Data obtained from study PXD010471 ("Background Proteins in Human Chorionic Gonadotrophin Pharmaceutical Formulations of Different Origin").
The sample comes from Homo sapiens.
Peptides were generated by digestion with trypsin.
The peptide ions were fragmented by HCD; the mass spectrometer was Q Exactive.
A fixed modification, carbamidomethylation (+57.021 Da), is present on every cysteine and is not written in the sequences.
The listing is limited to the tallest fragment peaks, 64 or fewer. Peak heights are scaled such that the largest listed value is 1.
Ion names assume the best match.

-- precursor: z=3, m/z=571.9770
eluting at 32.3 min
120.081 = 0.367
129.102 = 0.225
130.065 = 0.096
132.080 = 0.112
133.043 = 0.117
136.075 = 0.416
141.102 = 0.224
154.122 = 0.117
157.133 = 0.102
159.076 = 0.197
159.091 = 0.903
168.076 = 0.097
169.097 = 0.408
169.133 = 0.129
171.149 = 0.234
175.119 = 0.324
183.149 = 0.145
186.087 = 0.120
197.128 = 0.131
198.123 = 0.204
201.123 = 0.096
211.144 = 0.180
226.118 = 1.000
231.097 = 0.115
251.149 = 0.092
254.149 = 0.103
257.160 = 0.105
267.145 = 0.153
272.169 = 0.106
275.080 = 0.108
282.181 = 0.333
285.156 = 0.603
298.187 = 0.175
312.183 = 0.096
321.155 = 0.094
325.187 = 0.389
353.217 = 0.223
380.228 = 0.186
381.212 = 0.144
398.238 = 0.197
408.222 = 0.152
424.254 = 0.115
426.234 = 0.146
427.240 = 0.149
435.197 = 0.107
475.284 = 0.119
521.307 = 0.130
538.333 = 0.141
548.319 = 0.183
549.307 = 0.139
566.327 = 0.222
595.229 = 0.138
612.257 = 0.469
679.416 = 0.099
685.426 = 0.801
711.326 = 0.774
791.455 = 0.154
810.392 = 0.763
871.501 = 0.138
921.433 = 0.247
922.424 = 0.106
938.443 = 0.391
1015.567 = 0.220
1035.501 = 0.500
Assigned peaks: imm C(cam) 133.043 | imm Y 136.075 | PA-CO internal 141.102 | b2-H2O 168.076 | PA internal 169.097 | y1 175.119 | LP-CO internal 183.149 | b2 186.087 | PQ-CO internal 198.123 | LP internal 211.144 | PQ internal 226.118 | a3 257.160 | b3-H2O 267.145 | CN internal 275.080 | LPA internal 282.181 | b3 285.156 | y2-NH3 321.155 | PQV internal 325.187 | b4-H2O 380.228 | b4-NH3 381.212 | b4 398.238 | PQVV internal 424.254 | y3-NH3 435.197 | a6 538.333 | b6-H2O 548.319 | b6-NH3 549.307 | b6 566.327 | y4-NH3 595.229 | y4 612.257 | b7 679.416 | y5 711.326 | y6 810.392 | y7-NH3 921.433 | y7 938.443 | y8 1035.501
Peptide: QGVLPALPQVVCNYR, confident, 99%
Mods: only the fixed ones
Chemical formula: C76H124N22O21S
Precursor error: +3.5 ppm
Explained intensity: 63%
Cleavages seen: 10 of 14
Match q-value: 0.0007
Residues whose order the peaks leave open: Q1-G2, P5-A6, C12-Y14